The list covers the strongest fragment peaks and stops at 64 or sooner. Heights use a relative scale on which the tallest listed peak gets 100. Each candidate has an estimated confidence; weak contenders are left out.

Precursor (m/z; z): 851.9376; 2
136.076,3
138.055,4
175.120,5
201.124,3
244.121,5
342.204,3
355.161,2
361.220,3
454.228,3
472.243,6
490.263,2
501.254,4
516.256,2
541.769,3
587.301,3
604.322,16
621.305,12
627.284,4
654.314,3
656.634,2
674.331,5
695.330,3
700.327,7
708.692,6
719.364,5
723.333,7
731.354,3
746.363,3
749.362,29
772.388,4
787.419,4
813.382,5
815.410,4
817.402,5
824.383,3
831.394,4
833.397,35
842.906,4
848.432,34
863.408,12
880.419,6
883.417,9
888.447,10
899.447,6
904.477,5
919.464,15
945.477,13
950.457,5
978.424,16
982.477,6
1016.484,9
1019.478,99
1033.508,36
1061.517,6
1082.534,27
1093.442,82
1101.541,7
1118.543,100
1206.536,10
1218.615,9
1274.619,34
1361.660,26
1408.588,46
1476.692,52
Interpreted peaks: 175.120 is y1; 604.322 is y5; 719.364 is y6; 833.397 is y7; 1019.478 is y8; 1118.543 is y9; 1274.619 is y11; 1361.660 is y12; 1476.692 is y13; 342.204 is b3; 516.256 is y4-NH3; 587.301 is y5-NH3; 1082.534 is b10-NH3
Ranked matches:
1. ILDSGVVWNDANLMR: 99%
Modifications: none; Formula: C74H119N21O23S; Calculated monoisotopic mass: 1701.8508 Da; Explained intensity: 45%; Backbone bonds with an ion: 9 of 14; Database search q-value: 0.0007; From protein: Cytochrome c, putative (BN1205_025980, B9PHT2); Position in protein: 93-107; Observed mass: 1701.861 Da; Cleavage: one end was not made by the enzyme

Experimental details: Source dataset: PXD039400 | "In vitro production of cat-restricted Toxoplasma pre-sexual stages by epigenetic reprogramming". The study covers Homo sapiens and Toxoplasma gondii RH. Sample conditions: strain: RH AP2XII-1 mAID / AP2XI-2 mAID; material: infected human foreskin fibroblast cells; genotype: AP2XII-1 and AP2XI-2 conditional double knockdown (auxin-inducible degron); treatment: indole-3-acetic acid (AP2 depletion); time: 48 h; medium: DMEM with 10% fetal bovine serum. For digestion, trypsin was used. The data come from Q Exactive HF.